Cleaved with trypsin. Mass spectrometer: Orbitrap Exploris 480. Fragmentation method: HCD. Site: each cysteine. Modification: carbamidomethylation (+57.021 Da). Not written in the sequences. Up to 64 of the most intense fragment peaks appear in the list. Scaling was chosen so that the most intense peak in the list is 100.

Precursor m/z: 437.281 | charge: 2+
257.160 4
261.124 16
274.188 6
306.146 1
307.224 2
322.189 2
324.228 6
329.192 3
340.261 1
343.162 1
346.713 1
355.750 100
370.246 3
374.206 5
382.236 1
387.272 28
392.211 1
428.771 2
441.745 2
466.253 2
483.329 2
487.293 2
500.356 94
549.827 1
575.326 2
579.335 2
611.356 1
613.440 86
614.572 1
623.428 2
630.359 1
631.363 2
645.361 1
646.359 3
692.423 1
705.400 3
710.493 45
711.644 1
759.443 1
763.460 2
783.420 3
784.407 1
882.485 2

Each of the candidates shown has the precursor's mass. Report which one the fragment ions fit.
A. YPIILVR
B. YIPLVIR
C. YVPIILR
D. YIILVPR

A
The matched b and y ions number 10 for A, 6 for B, 2 for C and 2 for D.

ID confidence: high
Annotation: 274.188 = y2+; 387.272 = y3+; 500.356 = y4+; 613.440 = y5+; 307.224 = y5++; 710.493 = y6+; 355.750 = y6++; 261.124 = b2+; 374.206 = b3+; 487.293 = b4+; 257.160 = y2-NH3+; 370.246 = y3-NH3+; 483.329 = y4-NH3+; 428.771 = p-NH3++; 324.228 = int. PII; 340.261 = int. IIL